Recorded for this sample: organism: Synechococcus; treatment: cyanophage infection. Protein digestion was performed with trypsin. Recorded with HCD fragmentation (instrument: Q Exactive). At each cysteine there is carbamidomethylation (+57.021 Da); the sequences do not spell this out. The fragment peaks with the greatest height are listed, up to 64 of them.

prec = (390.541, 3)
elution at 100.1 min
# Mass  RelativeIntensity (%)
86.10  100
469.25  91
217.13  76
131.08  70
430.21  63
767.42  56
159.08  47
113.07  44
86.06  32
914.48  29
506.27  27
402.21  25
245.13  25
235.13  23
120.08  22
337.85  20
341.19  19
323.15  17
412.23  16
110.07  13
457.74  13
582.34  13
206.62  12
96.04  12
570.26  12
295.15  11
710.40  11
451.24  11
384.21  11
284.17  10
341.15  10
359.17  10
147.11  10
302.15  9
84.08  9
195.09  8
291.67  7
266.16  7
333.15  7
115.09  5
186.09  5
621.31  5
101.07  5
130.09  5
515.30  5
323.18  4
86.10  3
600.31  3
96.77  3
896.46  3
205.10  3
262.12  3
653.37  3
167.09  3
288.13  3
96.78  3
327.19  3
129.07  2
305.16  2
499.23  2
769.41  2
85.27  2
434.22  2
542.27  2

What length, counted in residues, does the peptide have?
Residues: 13.

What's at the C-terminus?
Lysine (K)

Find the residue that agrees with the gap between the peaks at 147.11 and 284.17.
Between the peaks lies a gap of 137.06, matching histidine (H), for which the residue mass is 137.06.

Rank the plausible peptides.
GTPFGGALGAGHK
ID confidence: secure, 99%

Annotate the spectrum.
  84.08 imm(K-NH3)
  86.10 imm(L/I)
  101.07 int(GA-CO)
  110.07 imm(H)
  120.08 imm(F)
  129.07 int(GA)
  130.09 y(1)-NH3
  131.08 a(2)
  147.11 y(1)
  159.08 b(2)
  167.09 int(GH-CO)
  186.09 int(GGA)
  195.09 int(GH)
  205.10 int(FG)
  206.62 y(4)^2
  217.13 int(PF-CO)
  235.13 y(5)^2
  245.13 int(PF)
  262.12 int(FGG)
  266.16 y(2)-H2O
  284.17 y(2)
  291.67 y(6)^2
  302.15 int(PFG)
  323.15 int(GAGH)
  323.18 y(3)-H2O
  327.19 y(7)^2
  333.15 int(FGGA)
  337.85 y(11)^3
  341.19 y(3)
  359.17 int(PFGG)
  384.21 y(9)^2
  412.23 y(4)
  430.21 int(PFGGA)
  457.74 y(10)^2
  469.25 y(5)
  499.23 b(6)-H2O
  506.27 y(11)^2
  570.26 b(7)-H2O
  582.34 y(6)
  653.37 y(7)
  710.40 y(8)
  767.42 y(9)
  914.48 y(10)